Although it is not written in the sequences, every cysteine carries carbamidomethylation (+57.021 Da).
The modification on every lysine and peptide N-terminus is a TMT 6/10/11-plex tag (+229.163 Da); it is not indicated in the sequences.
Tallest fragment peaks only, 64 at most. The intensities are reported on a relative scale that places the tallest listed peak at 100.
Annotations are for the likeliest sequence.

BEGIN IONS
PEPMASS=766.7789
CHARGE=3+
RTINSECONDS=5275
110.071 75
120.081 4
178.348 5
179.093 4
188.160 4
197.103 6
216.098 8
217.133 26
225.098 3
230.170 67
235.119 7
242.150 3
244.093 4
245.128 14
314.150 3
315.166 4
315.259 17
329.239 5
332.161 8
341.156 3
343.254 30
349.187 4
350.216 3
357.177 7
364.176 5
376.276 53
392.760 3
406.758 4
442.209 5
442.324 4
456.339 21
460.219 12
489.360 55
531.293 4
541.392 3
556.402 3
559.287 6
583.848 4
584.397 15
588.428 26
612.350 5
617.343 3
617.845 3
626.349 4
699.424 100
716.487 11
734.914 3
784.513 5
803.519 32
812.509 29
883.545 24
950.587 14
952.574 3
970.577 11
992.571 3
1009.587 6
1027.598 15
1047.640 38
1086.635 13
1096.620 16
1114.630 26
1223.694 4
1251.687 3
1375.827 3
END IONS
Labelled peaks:
- 376.276: y1 +K
- 489.360: y2 +L
- 588.428: y3 +V
- 716.487: y4 +Q
- 803.519: y5 +S
- 950.587: y6 +F
- 1047.640: y7 +P
- 343.254: b1 +I
- 456.339: b2 +L
- 584.397: b3 +Q
- 699.424: b4 +D
- 812.509: b5 +I
- 883.545: b6 +A
- 970.577: b7 +S
- 1027.598: b8 +G
- 1114.630: b9 +S
- 1251.687: b10 +H
- 626.349: b10++
- 583.848: y8-H2O++
- 734.914: y12-H2O++
- 952.574: b7-H2O
- 1009.587: b8-H2O
- 1096.620: b9-H2O
- 617.343: b10-H2O++
- 315.259: a1
- 556.402: a3
- 784.513: a5
- 1086.635: a9
- 1223.694: a10
- 197.103: internal-SH-CO
- 216.098: internal-SQ
- 217.133: internal-PF-CO
- 225.098: internal-SH
- 235.119: internal-HP
- 242.150: internal-LQ
- 244.093: internal-QD
- 245.128: internal-PF
- 314.150: internal-PFS-H2O
- 315.166: internal-SQV
- 332.161: internal-PFS
- 357.177: internal-LQD
- 460.219: internal-PFSQ
- 559.287: internal-PFSQV
- 110.071: H immonium
- 120.081: F immonium
- 230.170: cleaved tag
- 617.845: b10-H2O++ isotope
Peptide call: ILQDIASGSHPFSQVLK, 99%
Modifications: only the fixed ones
Calculated monoisotopic mass: 2297.3149 Da
Mass error: -0.0 ppm
From protein: NADH-ubiquinone oxidoreductase 75 kDa subunit, mitochondrial (NDUFS1, P28331)
Location: 451-467
Species: Homo sapiens

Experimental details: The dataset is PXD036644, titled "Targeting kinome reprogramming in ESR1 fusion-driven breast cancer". Species listed for the study: Homo sapiens and Mus musculus. Conditions of this sample: material: patient-derived xenograft tumor; clinical group: ER-positive breast cancer; fraction: 04. Proteins were subjected to digestion with trypsin. The measurements used LTQ Orbitrap as the mass spectrometer and HCD for fragmentation.